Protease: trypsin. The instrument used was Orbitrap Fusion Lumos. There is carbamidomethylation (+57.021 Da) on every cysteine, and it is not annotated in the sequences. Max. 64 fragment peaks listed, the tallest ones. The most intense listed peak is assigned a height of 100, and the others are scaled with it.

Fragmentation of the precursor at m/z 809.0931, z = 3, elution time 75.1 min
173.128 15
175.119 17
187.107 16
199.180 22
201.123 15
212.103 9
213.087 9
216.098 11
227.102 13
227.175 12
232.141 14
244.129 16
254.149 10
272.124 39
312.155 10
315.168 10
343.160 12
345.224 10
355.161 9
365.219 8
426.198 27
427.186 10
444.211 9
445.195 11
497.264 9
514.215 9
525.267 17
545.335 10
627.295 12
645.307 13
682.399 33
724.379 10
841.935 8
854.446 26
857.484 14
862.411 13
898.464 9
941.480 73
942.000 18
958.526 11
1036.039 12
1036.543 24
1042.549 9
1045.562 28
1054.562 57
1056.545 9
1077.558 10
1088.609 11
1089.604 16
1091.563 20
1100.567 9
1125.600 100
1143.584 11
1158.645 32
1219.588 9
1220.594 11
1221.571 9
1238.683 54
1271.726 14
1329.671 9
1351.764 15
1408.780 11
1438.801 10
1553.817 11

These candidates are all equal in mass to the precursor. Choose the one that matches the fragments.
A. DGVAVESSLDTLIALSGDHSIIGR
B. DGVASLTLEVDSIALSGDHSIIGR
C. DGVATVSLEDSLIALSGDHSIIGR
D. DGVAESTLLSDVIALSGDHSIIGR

Candidate C, DGVATVSLEDSLIALSGDHSIIGR. Count of matched b and y ions: 14 for A, 15 for B, 18 for C and 13 for D.

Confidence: 0.99
Fragment annotation:
175.119: y1
232.141: y2
345.224: y3
545.335: y5
682.399: y6
854.446: y8
941.480: y9
1054.562: y10
1125.600: y11
1238.683: y12
1351.764: y13
1438.801: y14
1553.817: y15
841.935: y16++
942.000: y18++
272.124: b3
343.160: b4
444.211: b5
1036.543: y10-H2O
426.198: b5-H2O
525.267: b6-H2O
244.129: a3
315.168: a4
173.128: int TV-CO
187.107: int VS
201.123: int TV
445.195: int SLED
Apparently also in the isolation window: LLQYADALEHLLSTGQGVVLER, 3+, precursor 809.11. Ions: b2 227.175, y8 857.484, y9 958.526, y10 1045.562, y11 1158.645, y12 1271.726, y13 1408.780